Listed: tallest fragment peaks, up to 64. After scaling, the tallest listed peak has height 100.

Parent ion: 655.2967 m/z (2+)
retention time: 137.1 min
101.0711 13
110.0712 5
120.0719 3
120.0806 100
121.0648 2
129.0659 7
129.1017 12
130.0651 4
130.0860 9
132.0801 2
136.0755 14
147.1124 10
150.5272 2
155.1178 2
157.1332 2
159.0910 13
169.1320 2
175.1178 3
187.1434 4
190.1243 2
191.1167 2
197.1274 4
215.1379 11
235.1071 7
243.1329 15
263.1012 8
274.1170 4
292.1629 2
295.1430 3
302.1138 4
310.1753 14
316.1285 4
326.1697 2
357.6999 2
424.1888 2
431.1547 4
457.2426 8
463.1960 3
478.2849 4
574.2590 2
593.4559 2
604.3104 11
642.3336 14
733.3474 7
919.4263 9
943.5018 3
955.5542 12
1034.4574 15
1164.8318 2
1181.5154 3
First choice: GAFDWEFFYK [high, 99%]
Modified residues: none | Backbone bonds with an ion: 8 of 9 | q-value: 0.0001 | Observed mass: 1308.579 Da | Stretches of unproven order: G1-A2
Annotation: 101.0711 [a(2)], 120.0806 [immonium F], 129.0659 [b(2)], 129.1017 [y(1)-H2O], 130.0860 [y(1)-NH3], 136.0755 [immonium Y], 147.1124 [y(1)], 159.0910 [immonium W], 235.1071 [int. FD-CO], 263.1012 [int. FD], 274.1170 [int. DW-CO], 292.1629 [y(2)-H2O], 295.1430 [int. FF], 302.1138 [int. DW], 310.1753 [y(2)], 316.1285 [int. WE], 431.1547 [int. DWE], 457.2426 [y(3)], 463.1960 [int. WEF], 604.3104 [y(4)], 733.3474 [y(5)], 919.4263 [y(6)], 1034.4574 [y(7)], 1181.5154 [y(8)]

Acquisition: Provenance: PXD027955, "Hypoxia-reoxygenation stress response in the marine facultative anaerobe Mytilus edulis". The sample was taken from Mytilus edulis. Experimental condition: material: digestive gland mitochondria; extract: phosphoprotein enrichment; treatment: hypoxia-reoxygenation (10 min anoxia, 15 min reoxygenation). Protein cleavage by trypsin. Acquisition instrument: Q Exactive.